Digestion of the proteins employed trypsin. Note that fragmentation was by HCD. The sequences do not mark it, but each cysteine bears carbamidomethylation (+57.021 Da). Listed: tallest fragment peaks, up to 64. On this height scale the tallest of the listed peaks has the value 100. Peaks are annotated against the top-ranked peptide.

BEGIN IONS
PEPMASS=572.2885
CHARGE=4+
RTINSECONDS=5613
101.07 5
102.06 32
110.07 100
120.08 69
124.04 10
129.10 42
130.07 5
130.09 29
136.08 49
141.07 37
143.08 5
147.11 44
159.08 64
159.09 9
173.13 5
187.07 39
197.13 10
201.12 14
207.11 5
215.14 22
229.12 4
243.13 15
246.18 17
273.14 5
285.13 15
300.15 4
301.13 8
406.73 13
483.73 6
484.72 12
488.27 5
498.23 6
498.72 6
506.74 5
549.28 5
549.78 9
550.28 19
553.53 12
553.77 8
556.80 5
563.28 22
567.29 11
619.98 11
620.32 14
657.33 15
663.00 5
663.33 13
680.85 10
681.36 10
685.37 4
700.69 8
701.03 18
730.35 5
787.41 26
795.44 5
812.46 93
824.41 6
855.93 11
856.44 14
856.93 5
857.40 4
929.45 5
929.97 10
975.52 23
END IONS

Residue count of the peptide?
Peptide length = 19 residues.

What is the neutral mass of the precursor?
First m/z − 1.00728, then × 4: 2285.125 Da.

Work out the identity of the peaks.
147.11 y1 +K, 246.18 y2 +V, 812.46 y7, 406.73 y7^2, 975.52 y8 +Y, 488.27 y8^2, 556.80 y9^2 +H, 680.85 y11^2 +TF, 787.41 y13^2 +NV, 855.93 y14^2 +H, 619.98 y15^3 +F, 663.00 y16^3 +E, 700.69 y17^3 +I, 187.07 b2 +GE, 300.15 b3 +I, 129.10 y1-H2O, 130.09 y1-NH3, 795.44 y7-NH3, 159.08 a2, 173.13 internal VT-CO, 201.12 internal VT, 215.14 internal EI-CO, 229.12 internal EV, 243.13 internal EI, 273.14 internal HY-CO, 285.13 internal FH, 301.13 internal HY, 567.29 internal PSRPE, 102.06 immonium E, 110.07 immonium H, 120.08 immonium F, 136.08 immonium Y, 620.32 y15^3+i, 681.36 y11^2+i, 701.03 y17^3+i, 856.44 y14^2+i

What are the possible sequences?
{"GEIEFHNVTFHYPSRPEVK": 0.99}

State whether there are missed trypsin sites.
None.

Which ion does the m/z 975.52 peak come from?
You are looking at y8 at m/z 975.52, which corresponds to the last 8 residues (YPSRPEVK), charge 1+.

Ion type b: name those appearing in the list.
b2 and b3.